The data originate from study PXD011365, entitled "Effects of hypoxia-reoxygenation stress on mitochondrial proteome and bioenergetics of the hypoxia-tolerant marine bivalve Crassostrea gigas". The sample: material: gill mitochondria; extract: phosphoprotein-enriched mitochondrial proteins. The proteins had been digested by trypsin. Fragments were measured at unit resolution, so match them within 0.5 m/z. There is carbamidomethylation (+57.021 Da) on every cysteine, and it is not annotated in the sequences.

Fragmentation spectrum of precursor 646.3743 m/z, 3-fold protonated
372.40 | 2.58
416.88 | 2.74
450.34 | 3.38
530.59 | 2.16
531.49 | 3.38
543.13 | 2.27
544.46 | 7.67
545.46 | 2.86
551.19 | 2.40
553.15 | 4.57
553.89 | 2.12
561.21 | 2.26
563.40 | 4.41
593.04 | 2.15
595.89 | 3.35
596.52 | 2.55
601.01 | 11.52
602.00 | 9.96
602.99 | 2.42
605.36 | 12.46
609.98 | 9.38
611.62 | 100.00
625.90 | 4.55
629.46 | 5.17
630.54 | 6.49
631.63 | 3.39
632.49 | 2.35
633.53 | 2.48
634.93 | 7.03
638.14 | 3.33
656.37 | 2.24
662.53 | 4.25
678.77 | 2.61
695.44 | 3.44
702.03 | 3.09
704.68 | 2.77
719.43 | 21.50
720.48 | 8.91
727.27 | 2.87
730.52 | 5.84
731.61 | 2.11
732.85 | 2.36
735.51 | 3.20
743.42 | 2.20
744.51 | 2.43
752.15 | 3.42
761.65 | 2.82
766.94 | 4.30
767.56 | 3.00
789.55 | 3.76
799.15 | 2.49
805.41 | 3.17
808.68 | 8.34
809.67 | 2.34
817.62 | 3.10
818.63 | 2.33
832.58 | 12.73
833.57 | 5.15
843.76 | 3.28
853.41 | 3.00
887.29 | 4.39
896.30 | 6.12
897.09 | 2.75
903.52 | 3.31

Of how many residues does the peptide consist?
Peptide length = 18 residues.

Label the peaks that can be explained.
450.34: y4, 563.40: y5 +I, 662.53: y6 +V, 719.43: y7 +G, 832.58: y8 +L, 903.52: y9 +A, 656.37: b6, 609.98: b11^2, 601.01: b11-H2O^2, 720.48: y7 M+1, 833.57: y8 M+1

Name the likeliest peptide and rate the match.
DKVTVLYNTALGVIFGVK, secure, 99%

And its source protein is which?
Sulfide:quinone oxidoreductase, mitochondrial (CGI_10002617, K1QTY5), residues 216 to 233; the same sequence is also encoded elsewhere (other genes: 2).